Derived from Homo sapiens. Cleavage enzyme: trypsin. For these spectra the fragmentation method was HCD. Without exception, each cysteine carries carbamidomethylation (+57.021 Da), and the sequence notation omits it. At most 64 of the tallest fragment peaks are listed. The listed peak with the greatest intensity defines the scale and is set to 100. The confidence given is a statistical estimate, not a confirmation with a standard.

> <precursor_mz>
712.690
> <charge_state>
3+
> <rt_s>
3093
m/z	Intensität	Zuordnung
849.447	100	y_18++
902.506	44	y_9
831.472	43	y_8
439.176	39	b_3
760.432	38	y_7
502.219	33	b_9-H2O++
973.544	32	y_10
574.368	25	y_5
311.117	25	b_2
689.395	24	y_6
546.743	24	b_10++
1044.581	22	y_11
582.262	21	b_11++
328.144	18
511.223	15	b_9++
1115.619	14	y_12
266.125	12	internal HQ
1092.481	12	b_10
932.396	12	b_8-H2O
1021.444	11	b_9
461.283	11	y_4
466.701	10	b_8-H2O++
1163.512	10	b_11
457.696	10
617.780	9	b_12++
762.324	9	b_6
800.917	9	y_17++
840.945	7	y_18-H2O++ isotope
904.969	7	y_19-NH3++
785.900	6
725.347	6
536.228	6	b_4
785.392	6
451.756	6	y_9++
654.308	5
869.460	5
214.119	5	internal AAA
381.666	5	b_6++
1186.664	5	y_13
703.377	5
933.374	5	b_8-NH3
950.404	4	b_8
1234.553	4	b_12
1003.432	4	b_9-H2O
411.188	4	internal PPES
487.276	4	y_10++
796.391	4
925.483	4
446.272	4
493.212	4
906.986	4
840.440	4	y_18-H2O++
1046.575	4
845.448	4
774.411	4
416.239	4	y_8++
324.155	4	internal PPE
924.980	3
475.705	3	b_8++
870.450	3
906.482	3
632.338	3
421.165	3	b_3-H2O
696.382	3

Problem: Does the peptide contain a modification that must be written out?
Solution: Yes. Present: acetylation on the N-terminus.

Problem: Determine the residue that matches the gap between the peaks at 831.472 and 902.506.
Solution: The two peaks differ by 71.034; this matches alanine (A), residue mass 71.037.

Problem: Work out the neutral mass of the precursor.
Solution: With 1.00728 as the proton mass, (m/z − 1.00728) × 3 = 2135.048 Da.

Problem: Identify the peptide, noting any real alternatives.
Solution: (+42.01)-MHQPPESTAAAAAAADISARK (high, 99%)

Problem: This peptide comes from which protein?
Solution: TSC22 domain family protein 1 (TSC22D1, Q15714), residues 1 to 21.

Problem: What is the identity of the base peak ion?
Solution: The signal at m/z 849.447 corresponds to y_18++, namely the last 18 residues (PPESTAAAAAAADISARK), charge 2+.

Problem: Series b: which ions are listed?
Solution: b2, b3, b4, b6, b8, b9, b10, b11 and b12.